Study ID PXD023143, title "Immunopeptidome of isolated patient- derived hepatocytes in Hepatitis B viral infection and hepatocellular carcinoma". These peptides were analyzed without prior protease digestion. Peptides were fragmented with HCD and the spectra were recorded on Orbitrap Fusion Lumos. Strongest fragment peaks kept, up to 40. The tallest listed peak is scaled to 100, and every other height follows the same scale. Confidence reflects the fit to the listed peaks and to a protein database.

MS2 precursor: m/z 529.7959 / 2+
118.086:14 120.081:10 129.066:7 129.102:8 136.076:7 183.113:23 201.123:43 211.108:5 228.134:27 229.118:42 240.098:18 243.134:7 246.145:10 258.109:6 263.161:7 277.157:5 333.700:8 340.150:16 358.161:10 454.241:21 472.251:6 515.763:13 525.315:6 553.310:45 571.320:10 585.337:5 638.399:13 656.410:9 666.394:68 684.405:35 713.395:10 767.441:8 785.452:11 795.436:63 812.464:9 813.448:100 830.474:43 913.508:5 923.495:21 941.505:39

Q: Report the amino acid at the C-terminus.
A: Residue: valine (V).

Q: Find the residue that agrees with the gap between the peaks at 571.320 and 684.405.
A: The spacing of 113.085 matches leucine or isoleucine (L/I), whose residue mass is 113.084.

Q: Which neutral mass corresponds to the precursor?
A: It comes to 1057.577 Da, via (m/z − 1.00728) × 2.

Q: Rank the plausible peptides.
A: EVSRVLEQV (99%)

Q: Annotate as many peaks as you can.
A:
* 118.086 = y1
* 201.123 = a2
* 211.108 = b2-H2O
* 228.134 = y2-H2O
* 229.118 = b2
* 240.098 = EQ-H2O internal
* 243.134 = LE internal
* 246.145 = y2
* 258.109 = EQ internal
* 277.157 = b5-H2O++
* 333.700 = b6-H2O++
* 358.161 = y3-NH3
* 454.241 = b4-H2O
* 472.251 = b4
* 553.310 = b5-H2O
* 571.320 = b5
* 656.410 = a6
* 666.394 = b6-H2O
* 684.405 = b6
* 785.452 = a7
* 795.436 = b7-H2O
* 812.464 = y7-H2O
* 813.448 = b7
* 830.474 = y7
* 913.508 = a8
* 923.495 = b8-H2O
* 941.505 = b8

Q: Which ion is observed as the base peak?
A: The peak at m/z 813.448 belongs to b7, i.e. the first 7 residues (EVSRVLE), charge 1+.

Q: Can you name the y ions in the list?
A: y1, y2 and y7.

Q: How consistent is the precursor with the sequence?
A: We calculate m/z 529.7957, so the error is +0.4 ppm.